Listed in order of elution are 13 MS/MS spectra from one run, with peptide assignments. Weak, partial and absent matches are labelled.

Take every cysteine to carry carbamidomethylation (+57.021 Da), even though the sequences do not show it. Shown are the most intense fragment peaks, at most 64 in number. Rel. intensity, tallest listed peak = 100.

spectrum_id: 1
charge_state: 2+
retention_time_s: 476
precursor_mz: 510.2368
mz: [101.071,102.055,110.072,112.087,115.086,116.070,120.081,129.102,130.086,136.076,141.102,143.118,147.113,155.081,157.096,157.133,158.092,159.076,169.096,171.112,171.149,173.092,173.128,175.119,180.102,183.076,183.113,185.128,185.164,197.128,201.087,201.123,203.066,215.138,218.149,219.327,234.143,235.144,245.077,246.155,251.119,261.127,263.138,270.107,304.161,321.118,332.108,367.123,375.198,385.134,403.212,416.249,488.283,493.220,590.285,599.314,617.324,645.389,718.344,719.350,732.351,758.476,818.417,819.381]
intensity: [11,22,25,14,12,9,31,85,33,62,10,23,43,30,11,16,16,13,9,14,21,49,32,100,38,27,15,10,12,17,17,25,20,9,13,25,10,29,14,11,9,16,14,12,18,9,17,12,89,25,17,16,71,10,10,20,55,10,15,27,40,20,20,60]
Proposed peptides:
1) EASDEIAER [high, 99%]
Modifications: none
Explained intensity: 41%
Bond coverage: 7 of 8
Peak annotations: 102.055 is a1, 112.087 is imm(R-NH3), 158.092 is y1-NH3, 173.092 is a2, 175.119 is y1, 183.076 is b2-H2O, 201.087 is b2, 270.107 is b3-H2O, 304.161 is y2, 332.108 is int. SDE, 375.198 is y3, 385.134 is b4-H2O, 488.283 is y4, 599.314 is y5-H2O, 617.324 is y5, 732.351 is y6, 819.381 is y7

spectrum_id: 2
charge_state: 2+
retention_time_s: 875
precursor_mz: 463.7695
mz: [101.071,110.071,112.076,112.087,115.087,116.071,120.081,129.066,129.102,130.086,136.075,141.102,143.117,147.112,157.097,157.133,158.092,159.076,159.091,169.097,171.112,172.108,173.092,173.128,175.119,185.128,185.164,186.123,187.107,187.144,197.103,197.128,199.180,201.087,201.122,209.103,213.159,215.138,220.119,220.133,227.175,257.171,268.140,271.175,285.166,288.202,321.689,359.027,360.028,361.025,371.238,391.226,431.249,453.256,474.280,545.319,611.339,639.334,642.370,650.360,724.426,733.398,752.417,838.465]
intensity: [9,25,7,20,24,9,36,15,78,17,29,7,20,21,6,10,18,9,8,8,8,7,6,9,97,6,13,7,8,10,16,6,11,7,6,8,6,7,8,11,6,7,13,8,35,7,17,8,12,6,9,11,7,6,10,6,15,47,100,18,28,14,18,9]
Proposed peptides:
1) AGRPAWIR [high, 99%]
Modifications: none
Explained intensity: 49%
Bond coverage: 6 of 7
Peak annotations: 101.071 is a2, 112.087 is imm(R-NH3), 129.066 is b2, 141.102 is int. PA-CO, 158.092 is y1-NH3, 159.091 is imm(W), 169.097 is int. PA, 175.119 is y1, 257.171 is a3, 268.140 is b3-NH3, 271.175 is y2-NH3, 285.166 is b3, 288.202 is y2, 321.689 is y5++, 391.226 is y6-NH3++, 453.256 is b5, 474.280 is y3, 545.319 is y4, 611.339 is a6, 639.334 is b6, 642.370 is y5, 724.426 is a7, 752.417 is b7, 838.465 is y7-NH3

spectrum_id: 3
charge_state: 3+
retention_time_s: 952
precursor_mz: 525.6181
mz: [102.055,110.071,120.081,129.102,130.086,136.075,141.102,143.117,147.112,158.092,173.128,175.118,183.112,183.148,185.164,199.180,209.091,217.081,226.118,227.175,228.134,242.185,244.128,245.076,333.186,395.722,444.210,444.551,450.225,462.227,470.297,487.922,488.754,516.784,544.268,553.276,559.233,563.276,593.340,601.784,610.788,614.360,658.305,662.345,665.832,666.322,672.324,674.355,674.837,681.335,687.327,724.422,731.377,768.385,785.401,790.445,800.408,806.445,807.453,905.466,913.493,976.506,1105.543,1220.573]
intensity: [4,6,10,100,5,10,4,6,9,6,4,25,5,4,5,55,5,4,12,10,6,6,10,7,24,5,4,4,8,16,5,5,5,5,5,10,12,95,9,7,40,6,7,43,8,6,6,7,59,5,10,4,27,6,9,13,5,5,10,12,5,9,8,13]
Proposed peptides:
1) LLKDEADKVTEGTR [high, 99%]
Modifications: none
Explained intensity: 66%
Bond coverage: 12 of 13
Peak annotations: 102.055 is imm(E), 158.092 is y1-NH3, 175.118 is y1, 199.180 is a2, 217.081 is int. DE-CO, 227.175 is b2, 242.185 is int. LK, 244.128 is int. KD, 245.076 is int. DE, 333.186 is y3, 395.722 is y7++, 444.210 is int. KDEA, 450.225 is y12+++, 462.227 is y4, 470.297 is b4, 487.922 is y13+++, 488.754 is y9++, 544.268 is y10-H2O++, 553.276 is y10++, 563.276 is y5, 601.784 is y11-H2O++, 610.788 is y11++, 662.345 is y6, 665.832 is y12-H2O++, 666.322 is y12-NH3++, 674.837 is y12++, 731.377 is y13++, 785.401 is b7, 790.445 is y7, 905.466 is y8, 913.493 is b8, 976.506 is y9, 1105.543 is y10, 1220.573 is y11

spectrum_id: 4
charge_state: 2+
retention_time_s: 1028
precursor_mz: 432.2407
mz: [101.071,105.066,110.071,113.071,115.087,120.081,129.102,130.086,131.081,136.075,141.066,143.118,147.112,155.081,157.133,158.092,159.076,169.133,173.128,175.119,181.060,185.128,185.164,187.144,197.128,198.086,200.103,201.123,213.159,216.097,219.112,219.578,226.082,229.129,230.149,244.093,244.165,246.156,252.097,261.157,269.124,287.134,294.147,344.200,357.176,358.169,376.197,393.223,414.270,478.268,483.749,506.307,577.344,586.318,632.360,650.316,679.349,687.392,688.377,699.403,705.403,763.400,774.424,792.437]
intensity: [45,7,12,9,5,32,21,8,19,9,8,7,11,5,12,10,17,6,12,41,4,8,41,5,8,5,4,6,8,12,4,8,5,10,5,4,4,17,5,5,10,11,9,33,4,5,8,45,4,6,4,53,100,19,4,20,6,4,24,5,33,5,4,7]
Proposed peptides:
1) ASQALFAR [high, 99%]
Modifications: none
Explained intensity: 62%
Bond coverage: 7 of 7
Peak annotations: 101.071 is imm(Q), 120.081 is imm(F), 131.081 is a2, 141.066 is b2-H2O, 157.133 is int. AL-CO, 158.092 is y1-NH3, 159.076 is b2, 175.119 is y1, 185.128 is int. AL, 198.086 is int. SQ-H2O, 200.103 is int. QA, 216.097 is int. SQ, 219.112 is int. FA, 229.129 is y2-NH3, 246.156 is y2, 261.157 is int. LF, 269.124 is b3-H2O, 287.134 is b3, 358.169 is b4, 376.197 is y3-NH3, 393.223 is y3, 506.307 is y4, 577.344 is y5, 688.377 is y6-NH3, 705.403 is y6, 774.424 is y7-H2O, 792.437 is y7

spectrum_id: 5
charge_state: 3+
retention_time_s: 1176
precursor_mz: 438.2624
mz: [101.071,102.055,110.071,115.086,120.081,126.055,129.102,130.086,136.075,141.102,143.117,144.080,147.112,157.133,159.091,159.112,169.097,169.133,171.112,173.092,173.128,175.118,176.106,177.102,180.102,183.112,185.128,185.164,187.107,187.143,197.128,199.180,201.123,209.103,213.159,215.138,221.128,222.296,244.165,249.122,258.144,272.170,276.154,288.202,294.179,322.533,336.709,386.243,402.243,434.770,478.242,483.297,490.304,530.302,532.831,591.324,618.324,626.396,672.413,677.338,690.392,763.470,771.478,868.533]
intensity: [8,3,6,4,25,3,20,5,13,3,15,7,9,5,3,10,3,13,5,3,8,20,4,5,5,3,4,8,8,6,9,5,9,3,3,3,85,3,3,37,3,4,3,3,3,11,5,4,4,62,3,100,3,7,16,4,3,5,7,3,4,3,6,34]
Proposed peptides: not identified

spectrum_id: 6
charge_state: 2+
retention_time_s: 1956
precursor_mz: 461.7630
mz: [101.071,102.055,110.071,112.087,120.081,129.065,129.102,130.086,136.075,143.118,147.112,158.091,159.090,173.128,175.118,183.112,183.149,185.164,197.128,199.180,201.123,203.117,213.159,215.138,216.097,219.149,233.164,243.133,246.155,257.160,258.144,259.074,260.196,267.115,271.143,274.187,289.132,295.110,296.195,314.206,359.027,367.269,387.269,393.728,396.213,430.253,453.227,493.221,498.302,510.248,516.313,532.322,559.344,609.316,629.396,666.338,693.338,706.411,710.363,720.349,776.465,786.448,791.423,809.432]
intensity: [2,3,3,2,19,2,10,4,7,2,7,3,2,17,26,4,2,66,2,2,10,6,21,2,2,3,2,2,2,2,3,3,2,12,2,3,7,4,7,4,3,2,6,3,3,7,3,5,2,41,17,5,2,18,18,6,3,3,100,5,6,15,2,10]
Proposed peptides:
1) LVTVGFMR [fairly high, 95%]
Modifications: none
Explained intensity: 66%
Bond coverage: 6 of 7
Peak annotations: 112.087 is imm(R-NH3), 120.081 is imm(F), 158.091 is y1-NH3, 173.128 is int. VT-CO, 175.118 is y1, 183.112 is int. VT-H2O, 185.164 is a2, 201.123 is int. VT, 213.159 is b2, 258.144 is int. TVG, 289.132 is y2-NH3, 296.195 is b3-H2O, 314.206 is b3, 396.213 is y7-H2O++, 453.227 is y3, 493.221 is y4-NH3, 510.248 is y4, 609.316 is y5, 693.338 is y6-NH3, 710.363 is y6, 791.423 is y7-H2O, 809.432 is y7

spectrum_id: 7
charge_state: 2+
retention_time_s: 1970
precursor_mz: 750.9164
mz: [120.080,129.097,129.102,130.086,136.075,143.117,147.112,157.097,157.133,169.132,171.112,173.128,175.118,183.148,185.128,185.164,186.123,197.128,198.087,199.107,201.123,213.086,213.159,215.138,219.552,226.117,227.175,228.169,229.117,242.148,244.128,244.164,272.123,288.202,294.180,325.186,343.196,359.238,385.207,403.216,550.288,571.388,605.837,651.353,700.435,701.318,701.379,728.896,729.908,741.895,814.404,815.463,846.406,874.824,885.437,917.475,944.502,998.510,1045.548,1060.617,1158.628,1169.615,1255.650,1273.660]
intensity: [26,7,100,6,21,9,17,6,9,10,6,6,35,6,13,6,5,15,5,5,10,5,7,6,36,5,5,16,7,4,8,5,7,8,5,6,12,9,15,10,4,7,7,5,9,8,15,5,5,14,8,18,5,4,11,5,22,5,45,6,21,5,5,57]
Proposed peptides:
1) VKDLTEDELVALR [high, 99%]
Modifications: none
Explained intensity: 36%
Bond coverage: 11 of 12
Peak annotations: 175.118 is y1, 228.169 is b2, 288.202 is y2, 325.186 is b3-H2O, 343.196 is b3, 359.238 is y3, 571.388 is y5, 700.435 is y6, 701.379 is y12++, 815.463 is y7, 944.502 is y8, 1045.548 is y9, 1158.628 is y10, 1255.650 is y11-H2O, 1273.660 is y11

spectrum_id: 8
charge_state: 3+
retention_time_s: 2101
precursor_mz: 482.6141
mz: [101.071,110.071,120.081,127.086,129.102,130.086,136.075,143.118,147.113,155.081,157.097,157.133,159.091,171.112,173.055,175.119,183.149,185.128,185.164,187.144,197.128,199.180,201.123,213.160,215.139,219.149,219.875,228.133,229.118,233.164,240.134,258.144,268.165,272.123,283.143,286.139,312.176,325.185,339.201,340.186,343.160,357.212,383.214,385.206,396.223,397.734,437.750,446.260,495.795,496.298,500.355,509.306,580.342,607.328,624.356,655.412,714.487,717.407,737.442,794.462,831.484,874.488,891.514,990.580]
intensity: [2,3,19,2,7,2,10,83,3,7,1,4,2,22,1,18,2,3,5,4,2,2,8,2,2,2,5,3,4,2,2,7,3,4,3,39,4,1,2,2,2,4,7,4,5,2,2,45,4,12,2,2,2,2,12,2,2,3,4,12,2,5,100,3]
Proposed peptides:
1) AVGDIVPGLQLAHR [high, 99%]
Modifications: none
Explained intensity: 84%
Bond coverage: 12 of 13
Peak annotations: 101.071 is imm(Q), 110.071 is imm(H), 127.086 is int. PG-CO, 129.102 is int. VG-CO, 143.118 is a2, 155.081 is int. PG, 157.097 is int. VG, 157.133 is int. LA-CO, 171.112 is b2, 173.055 is int. GD, 175.119 is y1, 185.128 is int. LA, 185.164 is int. IV-CO, 197.128 is int. VP, 201.123 is int. DI-CO, 213.160 is int. IV, 228.133 is b3, 229.118 is int. DI, 268.165 is int. PGL, 272.123 is int. VGD, 286.139 is int. GDI, 312.176 is y2, 343.160 is b4, 383.214 is y3, 385.206 is int. VGDI, 396.223 is int. PGLQ, 397.734 is y7++, 437.750 is y8-NH3++, 446.260 is y8++, 495.795 is y9++, 496.298 is y4, 509.306 is int. PGLQL, 580.342 is int. PGLQLA, 607.328 is y5-NH3, 624.356 is y5, 737.442 is y6, 794.462 is y7, 874.488 is y8-NH3, 891.514 is y8, 990.580 is y9

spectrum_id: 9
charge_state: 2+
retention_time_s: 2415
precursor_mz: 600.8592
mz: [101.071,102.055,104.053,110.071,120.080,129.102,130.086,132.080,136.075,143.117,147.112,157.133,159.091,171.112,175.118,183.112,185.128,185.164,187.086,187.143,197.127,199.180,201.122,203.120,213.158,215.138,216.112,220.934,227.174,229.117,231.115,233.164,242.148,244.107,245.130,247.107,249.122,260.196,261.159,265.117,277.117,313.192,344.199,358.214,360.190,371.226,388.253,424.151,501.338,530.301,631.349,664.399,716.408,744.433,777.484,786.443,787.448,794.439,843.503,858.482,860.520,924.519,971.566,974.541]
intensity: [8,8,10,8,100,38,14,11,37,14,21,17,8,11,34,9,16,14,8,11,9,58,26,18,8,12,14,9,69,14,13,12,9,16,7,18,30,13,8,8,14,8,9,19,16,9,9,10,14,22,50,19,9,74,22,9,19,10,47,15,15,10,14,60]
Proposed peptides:
1) LLMVLTGQGIR [high, 99%]
Modifications: none
Explained intensity: 37%
Bond coverage: 6 of 10
Peak annotations: 101.071 is imm(Q), 104.053 is imm(M), 175.118 is y1, 199.180 is a2, 227.174 is b2, 344.199 is int. LMV, 358.214 is b3, 371.226 is int. VLTG, 530.301 is y5, 631.349 is y6, 744.433 is y7, 843.503 is y8, 974.541 is y9

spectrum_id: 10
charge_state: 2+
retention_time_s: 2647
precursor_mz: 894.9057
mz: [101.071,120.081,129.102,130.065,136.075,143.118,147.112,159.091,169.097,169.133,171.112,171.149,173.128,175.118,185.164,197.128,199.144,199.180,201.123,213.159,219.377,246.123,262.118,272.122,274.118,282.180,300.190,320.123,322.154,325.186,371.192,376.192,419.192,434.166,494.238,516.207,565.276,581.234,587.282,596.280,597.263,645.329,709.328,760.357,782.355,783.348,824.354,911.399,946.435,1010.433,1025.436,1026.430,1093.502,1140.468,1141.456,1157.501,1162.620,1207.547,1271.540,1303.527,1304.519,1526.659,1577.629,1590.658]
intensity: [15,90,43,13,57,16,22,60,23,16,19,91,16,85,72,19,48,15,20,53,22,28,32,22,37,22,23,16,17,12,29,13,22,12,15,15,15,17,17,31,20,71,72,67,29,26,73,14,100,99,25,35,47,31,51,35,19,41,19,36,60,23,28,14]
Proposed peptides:
1) VVGDFNFWDGSATAM(+15.99)R [high, 99%]
Modifications: oxidation on M15
Explained intensity: 54%
Bond coverage: 11 of 15
Peak annotations: 120.081 is imm(F), 159.091 is imm(W), 171.149 is a2, 175.118 is y1, 199.144 is b2, 272.122 is int. VGD, 320.123 is int. GDF, 322.154 is y2, 371.192 is b4, 419.192 is int. VGDF, 434.166 is int. GDFN, 494.238 is y4, 565.276 is y5, 645.329 is y7-CH4SO, 709.328 is y7, 760.357 is y8-CH4SO, 824.354 is y8, 946.435 is y9-CH4SO, 1010.433 is y9, 1093.502 is y10-CH4SO, 1140.468 is y10-NH3, 1157.501 is y10, 1207.547 is y11-CH4SO, 1271.540 is y11, 1526.659 is y14-CH4SO, 1590.658 is y14

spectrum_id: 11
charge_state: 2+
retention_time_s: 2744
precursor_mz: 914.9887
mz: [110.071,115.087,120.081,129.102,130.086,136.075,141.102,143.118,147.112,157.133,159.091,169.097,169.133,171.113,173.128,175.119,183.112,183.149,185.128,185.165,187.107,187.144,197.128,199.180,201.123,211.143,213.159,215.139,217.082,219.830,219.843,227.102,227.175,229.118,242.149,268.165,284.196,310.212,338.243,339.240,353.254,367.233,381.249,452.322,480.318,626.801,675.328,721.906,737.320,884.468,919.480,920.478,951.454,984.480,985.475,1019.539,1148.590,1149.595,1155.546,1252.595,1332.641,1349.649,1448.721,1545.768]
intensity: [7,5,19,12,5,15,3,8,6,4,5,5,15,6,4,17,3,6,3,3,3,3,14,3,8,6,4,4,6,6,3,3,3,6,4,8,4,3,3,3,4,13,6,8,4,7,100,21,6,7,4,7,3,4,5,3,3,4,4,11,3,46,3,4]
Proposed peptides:
1) LGLPVPPGFTITTEACR [high, 99%]
Modifications: only the fixed ones
Explained intensity: 63%
Bond coverage: 9 of 16
Peak annotations: 120.081 is imm(F), 143.118 is a2, 169.133 is int. PV-CO, 171.113 is b2, 175.119 is y1, 183.149 is int. LP-CO, 187.144 is int. TI-CO, 197.128 is int. PV, 211.143 is int. LP, 215.139 is int. TI, 268.165 is int. GLP, 284.196 is b3, 310.212 is int. LPV, 353.254 is a4, 367.233 is int. GLPV, 381.249 is b4, 452.322 is a5, 480.318 is b5, 626.801 is y11++, 675.328 is y12++, 737.320 is y6, 951.454 is y8, 1155.546 is y10, 1252.595 is y11, 1349.649 is y12, 1448.721 is y13, 1545.768 is y14

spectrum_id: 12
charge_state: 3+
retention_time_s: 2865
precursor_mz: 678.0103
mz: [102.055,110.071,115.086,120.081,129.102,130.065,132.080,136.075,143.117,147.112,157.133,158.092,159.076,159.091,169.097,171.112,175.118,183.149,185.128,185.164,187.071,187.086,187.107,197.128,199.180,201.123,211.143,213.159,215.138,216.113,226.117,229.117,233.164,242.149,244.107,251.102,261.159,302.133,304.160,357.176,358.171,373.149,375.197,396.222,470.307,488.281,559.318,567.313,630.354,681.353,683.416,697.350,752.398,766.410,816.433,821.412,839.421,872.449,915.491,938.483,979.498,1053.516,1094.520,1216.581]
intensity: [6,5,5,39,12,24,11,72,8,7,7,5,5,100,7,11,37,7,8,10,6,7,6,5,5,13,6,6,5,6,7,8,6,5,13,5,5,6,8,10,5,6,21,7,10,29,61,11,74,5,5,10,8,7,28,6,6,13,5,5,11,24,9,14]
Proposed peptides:
1) IGADPLGGASVDYWAAIAER [high, 99%]
Modifications: none
Explained intensity: 71%
Bond coverage: 16 of 19
Peak annotations: 102.055 is imm(E), 136.075 is imm(Y), 143.117 is a2, 157.133 is int. AI-CO, 158.092 is y1-NH3, 159.076 is int. AS, 159.091 is imm(W), 169.097 is int. SV-H2O, 171.112 is b2, 175.118 is y1, 183.149 is int. PL-CO, 185.128 is int. AI, 187.071 is int. AD, 187.107 is int. SV, 211.143 is int. PL, 242.149 is b3, 302.133 is int. SVD, 304.160 is y2, 357.176 is b4, 358.171 is y3-NH3, 375.197 is y3, 396.222 is int. PLGGA, 488.281 is y4, 559.318 is y5, 567.313 is b6, 630.354 is y6, 681.353 is b8, 752.398 is b9, 816.433 is y7, 821.412 is b10-H2O, 839.421 is b10, 938.483 is b11, 979.498 is y8, 1053.516 is b12, 1094.520 is y9, 1216.581 is b13

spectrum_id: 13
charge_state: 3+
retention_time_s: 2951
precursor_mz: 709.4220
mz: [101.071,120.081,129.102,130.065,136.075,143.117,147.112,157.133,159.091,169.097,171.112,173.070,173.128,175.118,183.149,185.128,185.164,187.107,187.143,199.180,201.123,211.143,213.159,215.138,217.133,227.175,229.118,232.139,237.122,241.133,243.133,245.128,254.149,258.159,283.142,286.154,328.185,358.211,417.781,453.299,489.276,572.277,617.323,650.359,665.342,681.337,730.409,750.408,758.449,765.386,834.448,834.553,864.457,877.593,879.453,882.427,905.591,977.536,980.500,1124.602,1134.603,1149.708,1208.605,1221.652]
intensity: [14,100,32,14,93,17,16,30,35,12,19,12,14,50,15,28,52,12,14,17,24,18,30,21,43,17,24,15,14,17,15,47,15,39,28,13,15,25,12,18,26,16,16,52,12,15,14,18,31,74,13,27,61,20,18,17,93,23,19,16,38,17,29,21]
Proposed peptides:
1) LVARPLLAAPFLVDGFSALR [fairly high, 90%]
Modifications: none
Explained intensity: 59%
Bond coverage: 9 of 19
Peak annotations: 120.081 is imm(F), 143.117 is int. VA-CO, 157.133 is int. LA-CO, 169.097 is int. AP, 171.112 is int. VA, 175.118 is y1, 183.149 is int. PL-CO, 185.128 is int. LA, 185.164 is a2, 199.180 is int. LL-CO, 211.143 is int. PL, 213.159 is b2, 217.133 is int. PF-CO, 227.175 is int. LL, 245.128 is int. PF, 328.185 is int. LVD, 358.211 is int. PFL, 417.781 is b8++, 453.299 is b9++, 489.276 is y9++, 650.359 is y6, 758.449 is b15-H2O++, 765.386 is y7, 834.553 is b8, 864.457 is y8, 877.593 is a9, 905.591 is b9, 977.536 is y9, 1124.602 is y10, 1149.708 is b11, 1221.652 is y11

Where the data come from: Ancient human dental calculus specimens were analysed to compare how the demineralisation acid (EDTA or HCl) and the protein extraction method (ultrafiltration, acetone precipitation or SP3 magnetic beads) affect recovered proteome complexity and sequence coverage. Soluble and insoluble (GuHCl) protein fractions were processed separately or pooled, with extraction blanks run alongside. Calculus prewashed and demineralised in EDTA or HCl; pellet extracted with GuHCl; soluble/insoluble fractions processed by 3 kDa ultrafiltration, acetone precipitation or SP3 beads; reduced, alkylated, trypsin digested, C18 zip-tip desalted; LC-MS/MS on Orbitrap Elite or Q Exactive. Experimental condition: organism: Homo sapiens; material: ancient dental calculus; protein fraction: insoluble (GuHCl). Protease for the digest: trypsin.